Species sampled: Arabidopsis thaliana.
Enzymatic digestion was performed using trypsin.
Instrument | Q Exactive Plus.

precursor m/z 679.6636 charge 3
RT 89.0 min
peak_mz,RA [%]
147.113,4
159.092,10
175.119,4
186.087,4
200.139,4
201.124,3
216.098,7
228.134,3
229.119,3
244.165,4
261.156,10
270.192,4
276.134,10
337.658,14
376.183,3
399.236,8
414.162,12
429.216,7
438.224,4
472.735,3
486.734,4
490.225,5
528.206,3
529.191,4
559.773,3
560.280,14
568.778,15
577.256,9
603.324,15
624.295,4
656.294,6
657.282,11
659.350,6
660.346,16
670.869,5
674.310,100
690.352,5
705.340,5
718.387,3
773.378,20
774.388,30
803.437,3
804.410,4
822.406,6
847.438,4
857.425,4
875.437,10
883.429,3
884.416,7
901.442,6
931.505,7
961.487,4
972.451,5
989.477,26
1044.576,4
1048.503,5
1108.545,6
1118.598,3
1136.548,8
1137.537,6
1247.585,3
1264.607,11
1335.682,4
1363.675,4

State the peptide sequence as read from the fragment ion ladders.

A precursor at m/z 679.6636 with charge 3+ means a neutral mass of 2035.969 Da.

The y series is read from the C-terminus and starts from water plus a proton (19.018):
y1 147.113: +128.095 = K
y2 261.156: +114.043 = N
y3 376.183: +115.027 = D
y4 490.225: +114.042 = N
y5 577.256: +87.031 = S
y6 674.310: +97.054 = P
y7 773.378: +99.068 = V
y8 901.442: +128.064 = Q
y9 1048.503: +147.061 = F
Mass difference, last y ion to MH+: 988.47 = residues not identified by this step

b series, read from the N-terminus, starting from a proton (1.007):
b2 270.192: +269.185 = a gap (could be L/I + R, in either order)
b3 399.236: +129.044 = E
b5 603.324: +204.088 = a gap (could be F + G, in either order)
b6 660.346: +57.022 = G
b7 774.388: +114.042 = N
b8 875.437: +101.049 = T
b9 989.477: +114.040 = N
b10 1136.548: +147.071 = F
b11 1264.607: +128.059 = Q
b12 1363.675: +99.068 = V

Partial sequence: <gap 269.185>E<gap 204.088>GNTNFQVPSNDNK.

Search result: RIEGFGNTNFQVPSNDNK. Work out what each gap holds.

269.185: RI, 269.185 by calculation
204.088: GF, 204.090 by calculation
Calculated mass 2035.971 Da; observed 2035.969 Da.

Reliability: near certain, 99%
Marked peaks: y6+ (674.310), b7+ (774.388), b9+ (989.477), y7+ (773.378), b6+ (660.346), b10++ (568.778), b5+ (603.324), y6++ (337.658), int. PSND (414.162), b11+ (1264.607), y6-NH3+ (657.282), b8+ (875.437), y2+ (261.156), int. FQ (276.134), y5+ (577.256), b3+ (399.236), b10+ (1136.548), b8-H2O++ (429.216), int. NT (216.098), y8+ (901.442), y6-H2O+ (656.294), b15-H2O++ (822.406), y9+ (1048.503), b9-NH3+ (972.451), y4+ (490.225), a8+ (847.438), b8-H2O+ (857.425), b11-NH3++ (624.295), b8++ (438.224), a9+ (961.487), a12+ (1335.682), b12+ (1363.675), b9-NH3++ (486.734), int. QV-CO (200.139), y1+ (147.113), b2+ (270.192), int. PSNDN (528.206), y3+ (376.183), b11-NH3+ (1247.585), b10-H2O++ (559.773), y8-H2O+ (883.429), int. QV (228.134)